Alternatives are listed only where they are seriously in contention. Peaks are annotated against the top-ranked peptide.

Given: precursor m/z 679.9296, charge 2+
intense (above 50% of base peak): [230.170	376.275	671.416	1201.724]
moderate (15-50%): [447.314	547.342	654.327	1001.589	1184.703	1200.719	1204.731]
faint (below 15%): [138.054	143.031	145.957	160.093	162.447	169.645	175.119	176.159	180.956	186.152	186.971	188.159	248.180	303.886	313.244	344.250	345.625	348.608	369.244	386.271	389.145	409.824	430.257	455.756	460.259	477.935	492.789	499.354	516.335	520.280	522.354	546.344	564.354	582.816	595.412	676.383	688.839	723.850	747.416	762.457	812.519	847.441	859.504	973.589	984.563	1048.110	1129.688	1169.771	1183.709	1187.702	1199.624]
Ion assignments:
376.275 y1+
547.342 y3+
676.383 y4+
747.416 y5+
973.589 y7+
386.271 b1+
499.354 b2+
812.519 b5+
595.412 b3-NH3+
671.416 precursor-NH3++
230.170 cleaved tag
Rank 1: [+229.1629]-RLIAEGNK[+229.1629]
Estimated confidence: secure, 98%
Formula: C54[13C]8H109N15[15N]2O16
Calculated mass: 1357.8447 Da
Error: -0.1 ppm
Matched intensity: 38%
Cleavages seen: 6 of 7
Neutral mass: 1357.845 Da

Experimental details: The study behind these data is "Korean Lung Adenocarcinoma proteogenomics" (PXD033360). Organism of origin: Homo sapiens. The sample: material: lung tissue; clinical group: never-smoker lung adenocarcinoma without EGFR or ALK alteration; extract: tryptic peptides, high-pH reversed-phase fraction, global proteome; fraction: 13. The digesting enzyme was trypsin. Fragment spectra were generated by HCD and measured on Q Exactive.